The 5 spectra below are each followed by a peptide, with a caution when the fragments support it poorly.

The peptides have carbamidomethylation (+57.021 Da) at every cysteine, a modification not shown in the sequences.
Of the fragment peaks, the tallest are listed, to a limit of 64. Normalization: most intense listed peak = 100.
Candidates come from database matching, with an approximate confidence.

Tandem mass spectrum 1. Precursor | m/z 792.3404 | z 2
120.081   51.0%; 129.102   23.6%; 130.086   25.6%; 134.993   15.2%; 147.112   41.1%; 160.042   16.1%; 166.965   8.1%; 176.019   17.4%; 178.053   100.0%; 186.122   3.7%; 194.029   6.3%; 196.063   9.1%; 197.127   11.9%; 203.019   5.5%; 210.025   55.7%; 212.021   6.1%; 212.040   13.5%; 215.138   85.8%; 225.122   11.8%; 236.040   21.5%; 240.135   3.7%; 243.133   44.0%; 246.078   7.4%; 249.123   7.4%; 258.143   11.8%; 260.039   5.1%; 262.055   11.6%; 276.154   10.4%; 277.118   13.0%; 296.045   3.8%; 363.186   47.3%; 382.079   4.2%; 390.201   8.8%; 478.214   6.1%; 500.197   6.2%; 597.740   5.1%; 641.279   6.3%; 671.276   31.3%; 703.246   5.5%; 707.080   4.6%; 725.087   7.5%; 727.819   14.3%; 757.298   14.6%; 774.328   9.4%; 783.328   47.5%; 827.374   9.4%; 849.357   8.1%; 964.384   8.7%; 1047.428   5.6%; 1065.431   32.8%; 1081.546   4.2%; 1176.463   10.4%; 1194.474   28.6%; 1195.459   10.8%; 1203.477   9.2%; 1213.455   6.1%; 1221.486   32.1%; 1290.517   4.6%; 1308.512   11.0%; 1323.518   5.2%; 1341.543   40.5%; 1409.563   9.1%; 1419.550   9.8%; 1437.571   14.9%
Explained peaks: y1 147.11, y2 276.15, y3 363.19, y4 478.21, y5 641.28, y7 827.37, y8 964.38, y9 1065.43, y10 1194.47, y10^2 597.74, y11 1341.54, y11^2 671.28, y12^2 727.82, b2 243.13, b3 390.20, b6 757.30, b10 1221.49, b11 1308.51, b12 1437.57, y1-H2O 129.10, y1-NH3 130.09, y2-H2O 258.14, y9-H2O 1047.43, y10-H2O 1176.46, y11-H2O 1323.52, b2-H2O 225.12, b10-H2O 1203.48, b11-H2O 1290.52, b12-H2O 1419.55, a2 215.14, a12 1409.56, prec-H2O^2 783.33, FE-CO internal 249.12, FE internal 277.12, imm F 120.08
Peptide: ELFETDSVYDSEK + a sodium ion in place of a proton (+21.982 Da) (site open)
Match probability: 90%
Could also be: none found

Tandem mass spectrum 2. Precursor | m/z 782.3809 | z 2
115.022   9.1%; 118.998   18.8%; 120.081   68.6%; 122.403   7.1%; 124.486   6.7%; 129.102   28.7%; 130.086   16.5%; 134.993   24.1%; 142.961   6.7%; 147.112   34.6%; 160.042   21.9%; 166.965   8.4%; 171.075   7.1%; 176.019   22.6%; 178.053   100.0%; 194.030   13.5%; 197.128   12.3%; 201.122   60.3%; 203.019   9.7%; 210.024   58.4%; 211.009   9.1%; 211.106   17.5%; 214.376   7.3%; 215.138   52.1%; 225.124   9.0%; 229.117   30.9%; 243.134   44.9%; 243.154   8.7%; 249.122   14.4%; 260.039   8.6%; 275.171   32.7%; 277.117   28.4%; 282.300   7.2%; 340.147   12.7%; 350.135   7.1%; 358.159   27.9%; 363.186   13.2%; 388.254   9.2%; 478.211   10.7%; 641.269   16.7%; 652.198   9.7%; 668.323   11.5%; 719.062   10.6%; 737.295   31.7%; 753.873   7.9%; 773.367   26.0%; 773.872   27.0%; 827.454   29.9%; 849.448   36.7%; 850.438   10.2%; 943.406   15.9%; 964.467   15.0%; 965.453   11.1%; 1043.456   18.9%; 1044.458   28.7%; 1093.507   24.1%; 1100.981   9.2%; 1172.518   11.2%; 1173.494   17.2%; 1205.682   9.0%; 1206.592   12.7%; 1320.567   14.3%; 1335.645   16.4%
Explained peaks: y1 147.11, y3 275.17, y4 388.25, y8 827.45, y9 964.47, y10 1093.51, y11 1206.59, y12 1335.65, y12^2 668.32, b2 229.12, b3 358.16, b6 737.30, y1-H2O 129.10, y1-NH3 130.09, b2-H2O 211.11, b3-H2O 340.15, a2 201.12, prec-H2O^2 773.37, prec-H2O^2 M+1 773.87
Peptide: EVELEDPVENIGAK plus a sodium ion in place of a proton (+21.982 Da), site not determined
Match probability: 90%
Could also be: none found

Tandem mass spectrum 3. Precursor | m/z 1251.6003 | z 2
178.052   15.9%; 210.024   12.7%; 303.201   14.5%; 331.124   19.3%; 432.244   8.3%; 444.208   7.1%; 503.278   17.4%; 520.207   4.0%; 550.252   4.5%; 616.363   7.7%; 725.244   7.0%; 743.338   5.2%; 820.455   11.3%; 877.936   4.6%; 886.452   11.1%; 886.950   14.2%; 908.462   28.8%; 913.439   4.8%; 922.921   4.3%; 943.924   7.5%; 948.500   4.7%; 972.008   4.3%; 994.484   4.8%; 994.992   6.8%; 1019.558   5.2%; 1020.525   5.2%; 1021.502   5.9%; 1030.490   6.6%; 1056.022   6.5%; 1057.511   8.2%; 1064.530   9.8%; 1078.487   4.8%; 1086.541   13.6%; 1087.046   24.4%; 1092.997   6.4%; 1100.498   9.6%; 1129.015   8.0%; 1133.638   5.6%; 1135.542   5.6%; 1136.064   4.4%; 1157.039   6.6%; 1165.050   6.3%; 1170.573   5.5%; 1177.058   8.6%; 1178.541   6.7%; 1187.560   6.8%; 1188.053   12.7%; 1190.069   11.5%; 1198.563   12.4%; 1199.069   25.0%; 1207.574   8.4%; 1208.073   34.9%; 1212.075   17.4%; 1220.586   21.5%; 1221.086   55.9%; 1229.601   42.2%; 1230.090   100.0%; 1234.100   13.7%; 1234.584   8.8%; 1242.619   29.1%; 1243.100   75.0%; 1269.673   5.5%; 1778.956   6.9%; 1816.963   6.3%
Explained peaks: none
Peptide: no reliable match

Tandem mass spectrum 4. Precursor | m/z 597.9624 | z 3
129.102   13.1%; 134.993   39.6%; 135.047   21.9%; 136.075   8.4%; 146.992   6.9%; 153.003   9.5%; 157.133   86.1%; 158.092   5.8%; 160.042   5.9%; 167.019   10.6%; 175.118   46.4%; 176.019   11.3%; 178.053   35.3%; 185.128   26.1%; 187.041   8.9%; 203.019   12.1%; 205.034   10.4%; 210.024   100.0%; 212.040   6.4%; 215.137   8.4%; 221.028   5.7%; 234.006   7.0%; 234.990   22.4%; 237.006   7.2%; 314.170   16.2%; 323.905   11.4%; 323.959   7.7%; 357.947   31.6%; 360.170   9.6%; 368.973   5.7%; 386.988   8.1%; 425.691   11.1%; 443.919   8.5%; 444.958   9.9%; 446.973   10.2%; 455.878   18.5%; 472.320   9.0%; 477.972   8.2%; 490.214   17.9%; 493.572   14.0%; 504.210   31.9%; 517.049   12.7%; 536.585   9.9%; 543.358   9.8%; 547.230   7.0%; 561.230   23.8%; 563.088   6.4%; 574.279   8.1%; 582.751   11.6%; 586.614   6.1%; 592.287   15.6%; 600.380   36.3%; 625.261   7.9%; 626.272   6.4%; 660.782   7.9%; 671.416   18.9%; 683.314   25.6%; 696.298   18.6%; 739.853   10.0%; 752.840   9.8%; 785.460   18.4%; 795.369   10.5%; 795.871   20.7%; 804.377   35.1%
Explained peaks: y1 175.12, y4 472.32, y5 543.36, y6 600.38, y7 671.42, y8 785.46, y13^2 683.31, y14^2 739.85, y14^3 493.57, y15^2 804.38, y15^3 536.59, y16^3 574.28, b2 185.13, b3 314.17, y1-NH3 158.09, y12-NH3^2 626.27, y15-H2O^2 795.37, a2 157.13, prec-NH3^3 592.29
Peptide: AIELPNAMENAGAALIR, carrying a calcium ion in place of two protons (+37.947 Da) at an undetermined site
Match probability: 90%
Could also be: none found

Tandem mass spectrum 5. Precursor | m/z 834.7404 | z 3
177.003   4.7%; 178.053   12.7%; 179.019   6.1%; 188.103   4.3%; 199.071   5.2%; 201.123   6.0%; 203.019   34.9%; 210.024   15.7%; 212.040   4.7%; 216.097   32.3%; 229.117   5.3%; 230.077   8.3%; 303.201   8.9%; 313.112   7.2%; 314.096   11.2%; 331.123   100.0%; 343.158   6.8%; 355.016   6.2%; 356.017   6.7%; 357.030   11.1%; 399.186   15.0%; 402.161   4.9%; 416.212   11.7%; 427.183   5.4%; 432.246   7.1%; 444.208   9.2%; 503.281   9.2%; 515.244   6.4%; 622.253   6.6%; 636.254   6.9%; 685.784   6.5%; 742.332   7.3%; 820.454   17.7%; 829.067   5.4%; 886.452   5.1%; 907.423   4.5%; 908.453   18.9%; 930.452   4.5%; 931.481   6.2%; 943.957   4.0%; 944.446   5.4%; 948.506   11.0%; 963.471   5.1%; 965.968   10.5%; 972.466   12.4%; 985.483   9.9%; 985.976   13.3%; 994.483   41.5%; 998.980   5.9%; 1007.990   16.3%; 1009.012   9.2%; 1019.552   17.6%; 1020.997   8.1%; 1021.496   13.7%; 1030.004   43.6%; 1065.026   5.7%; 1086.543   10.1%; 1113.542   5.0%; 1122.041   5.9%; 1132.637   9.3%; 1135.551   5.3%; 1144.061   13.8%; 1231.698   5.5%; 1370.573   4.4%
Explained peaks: y3 303.20, y4 432.25, y5 503.28, y8 820.45, y9 948.51, y10 1019.55, y11 1132.64, y12 1231.70, y19^2 965.97, y20^2 994.48, y21^2 1030.00, y22^2 1086.54, y23^2 1144.06, b2 216.10, b3 331.12, b4 444.21, b5 515.24, b14 1370.57, y9-NH3 931.48, y20-H2O^2 985.48, y20-NH3^2 985.98, y21-H2O^2 1021.00, y21-NH3^2 1021.50, y23-NH3^2 1135.55, b2-NH3 199.07, b3-H2O 313.11, b3-NH3 314.10, b4-NH3 427.18, a2 188.10, a4 416.21, prec-NH3^3 829.07, DL-CO internal 201.12, DL internal 229.12, ND internal 230.08, NDL internal 343.16
Peptide: TNDLAGDGTTTSVVLAQGFIAEGVK with a calcium ion in place of two protons (+37.947 Da) (unlocalised)
Match probability: 90%
Could also be: none found

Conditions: Material from Arabidopsis thaliana was analysed. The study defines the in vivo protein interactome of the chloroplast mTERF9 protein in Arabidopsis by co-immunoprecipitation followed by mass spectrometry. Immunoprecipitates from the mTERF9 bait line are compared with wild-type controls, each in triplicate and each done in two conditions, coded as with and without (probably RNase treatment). Proteins were subjected to digestion with trypsin. The instrument used was Q Exactive.